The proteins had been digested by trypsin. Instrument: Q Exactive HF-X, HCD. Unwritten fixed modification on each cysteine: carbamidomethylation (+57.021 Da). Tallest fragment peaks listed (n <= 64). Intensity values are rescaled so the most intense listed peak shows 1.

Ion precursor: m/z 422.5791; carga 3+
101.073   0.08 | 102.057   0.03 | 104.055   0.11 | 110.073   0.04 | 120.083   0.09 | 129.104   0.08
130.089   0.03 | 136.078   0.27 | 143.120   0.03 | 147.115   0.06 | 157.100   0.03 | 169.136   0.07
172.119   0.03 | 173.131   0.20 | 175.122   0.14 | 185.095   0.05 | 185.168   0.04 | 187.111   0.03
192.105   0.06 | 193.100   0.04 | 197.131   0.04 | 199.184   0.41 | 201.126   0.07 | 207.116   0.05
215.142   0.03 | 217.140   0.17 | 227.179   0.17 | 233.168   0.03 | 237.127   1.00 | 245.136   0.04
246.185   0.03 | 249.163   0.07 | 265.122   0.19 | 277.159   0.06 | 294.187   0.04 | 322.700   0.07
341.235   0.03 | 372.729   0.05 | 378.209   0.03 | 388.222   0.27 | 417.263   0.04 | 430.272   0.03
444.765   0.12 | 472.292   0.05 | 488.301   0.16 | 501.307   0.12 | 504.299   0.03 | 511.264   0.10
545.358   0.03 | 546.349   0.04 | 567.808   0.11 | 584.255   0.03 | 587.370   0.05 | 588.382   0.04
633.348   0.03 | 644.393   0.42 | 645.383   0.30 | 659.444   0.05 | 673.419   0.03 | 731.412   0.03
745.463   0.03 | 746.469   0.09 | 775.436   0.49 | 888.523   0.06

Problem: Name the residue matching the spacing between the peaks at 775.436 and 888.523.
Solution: The observed gap, 113.087, agrees with the residue mass of leucine or isoleucine (L/I), 113.084.

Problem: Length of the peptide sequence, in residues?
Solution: 11 residues.

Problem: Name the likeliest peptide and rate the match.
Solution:
1. TYLIMGVANKR: 0.99

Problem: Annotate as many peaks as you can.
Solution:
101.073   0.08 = unassigned | 102.057   0.03 = unassigned | 104.055   0.11 = immonium M | 110.073   0.04 = unassigned | 120.083   0.09 = unassigned | 129.104   0.08 = int. GV-CO
130.089   0.03 = unassigned | 136.078   0.27 = immonium Y | 143.120   0.03 = unassigned | 147.115   0.06 = unassigned | 157.100   0.03 = int. GV | 169.136   0.07 = unassigned
172.119   0.03 = unassigned | 173.131   0.20 = unassigned | 175.122   0.14 = y1 | 185.095   0.05 = unassigned | 185.168   0.04 = unassigned | 187.111   0.03 = unassigned
192.105   0.06 = unassigned | 193.100   0.04 = unassigned | 197.131   0.04 = unassigned | 199.184   0.41 = int. LI-CO | 201.126   0.07 = unassigned | 207.116   0.05 = unassigned
215.142   0.03 = unassigned | 217.140   0.17 = int. IM-CO | 227.179   0.17 = int. LI | 233.168   0.03 = unassigned | 237.127   1.00 = a2 | 245.136   0.04 = int. IM
246.185   0.03 = unassigned | 249.163   0.07 = int. YL-CO | 265.122   0.19 = b2 | 277.159   0.06 = int. YL | 294.187   0.04 = y5(2+) | 322.700   0.07 = y6(2+)
341.235   0.03 = unassigned | 372.729   0.05 = unassigned | 378.209   0.03 = b3 | 388.222   0.27 = y7(2+) | 417.263   0.04 = y3 | 430.272   0.03 = unassigned
444.765   0.12 = y8(2+) | 472.292   0.05 = unassigned | 488.301   0.16 = y4 | 501.307   0.12 = y9(2+) | 504.299   0.03 = unassigned | 511.264   0.10 = unassigned
545.358   0.03 = unassigned | 546.349   0.04 = unassigned | 567.808   0.11 = unassigned | 584.255   0.03 = unassigned | 587.370   0.05 = y5 | 588.382   0.04 = unassigned
633.348   0.03 = unassigned | 644.393   0.42 = y6 | 645.383   0.30 = unassigned | 659.444   0.05 = unassigned | 673.419   0.03 = unassigned | 731.412   0.03 = unassigned
745.463   0.03 = unassigned | 746.469   0.09 = unassigned | 775.436   0.49 = y7 | 888.523   0.06 = y8

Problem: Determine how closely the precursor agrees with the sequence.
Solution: From the calculated m/z, 422.5727, an error of +15.2 ppm follows.

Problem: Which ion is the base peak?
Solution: The signal at m/z 237.127 corresponds to a2, namely the first 2 residues (TY), charge 1+, minus CO.

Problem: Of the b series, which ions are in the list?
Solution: b2 and b3.

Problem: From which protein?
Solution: Enoyl-[acyl-carrier-protein] reductase [NADH] (fabI, A0A1D2KV25, Brochothrix thermosphacta), residues 9 to 19.